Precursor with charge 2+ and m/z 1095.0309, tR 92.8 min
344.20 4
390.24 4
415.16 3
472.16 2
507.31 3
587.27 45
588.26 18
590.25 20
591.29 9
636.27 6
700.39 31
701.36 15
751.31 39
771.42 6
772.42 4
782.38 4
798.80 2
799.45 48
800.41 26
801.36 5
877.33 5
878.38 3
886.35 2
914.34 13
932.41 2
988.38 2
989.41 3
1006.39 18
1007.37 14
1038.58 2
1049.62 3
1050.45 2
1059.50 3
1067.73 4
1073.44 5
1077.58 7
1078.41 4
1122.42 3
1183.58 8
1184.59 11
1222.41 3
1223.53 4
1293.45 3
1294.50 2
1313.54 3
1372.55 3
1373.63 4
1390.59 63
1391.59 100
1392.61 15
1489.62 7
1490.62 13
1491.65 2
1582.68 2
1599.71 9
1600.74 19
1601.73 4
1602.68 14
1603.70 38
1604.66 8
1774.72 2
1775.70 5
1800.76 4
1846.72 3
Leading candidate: (+229.16)-NAGDLVPATDETADAESGAR
Probability: 99%
Alternatives: n/a
Formula: C86[13C]4H146N25[15N]O37 | Calculated monoisotopic mass: 2188.0447 Da | Intensity explained: 56% | Bond coverage: 12 of 19 | Protein's organism: Mus musculus
Peak labels: 390.24 is y(4), 590.25 is y(6), 877.33 is y(9), 1006.39 is y(10), 1222.41 is y(12), 1293.45 is y(13), 1390.59 is y(14), 1489.62 is y(15), 1602.68 is y(16), 1774.72 is y(18), 344.20 is b(1), 415.16 is b(2), 472.16 is b(3), 587.27 is b(4), 700.39 is b(5), 799.45 is b(6), 1183.58 is b(10), 1599.71 is b(14), 988.38 is y(10)-18, 989.41 is y(10)-17, 1372.55 is y(14)-18, 1373.63 is y(14)-17, 914.34 is y(19)-18^2+, 782.38 is b(6)-17, 1582.68 is b(14)-17, 771.42 is a(6), 588.26 is b(4) M+1, 591.29 is y(6) M+1, 701.36 is b(5) M+1, 800.41 is b(6) M+1, 1007.37 is y(10) M+1, 1294.50 is y(13) M+1

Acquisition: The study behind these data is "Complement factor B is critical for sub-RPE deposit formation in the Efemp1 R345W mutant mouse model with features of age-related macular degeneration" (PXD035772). This sample is of Mus musculus origin. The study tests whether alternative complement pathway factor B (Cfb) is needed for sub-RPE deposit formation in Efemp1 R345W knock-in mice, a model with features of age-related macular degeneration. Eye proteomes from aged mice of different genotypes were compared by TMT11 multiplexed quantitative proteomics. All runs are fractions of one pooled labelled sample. Proteins were digested with trypsin. Instrument: Orbitrap Fusion Lumos (fragmentation by CID). MS2 resolution: low (0.5 m/z tolerance).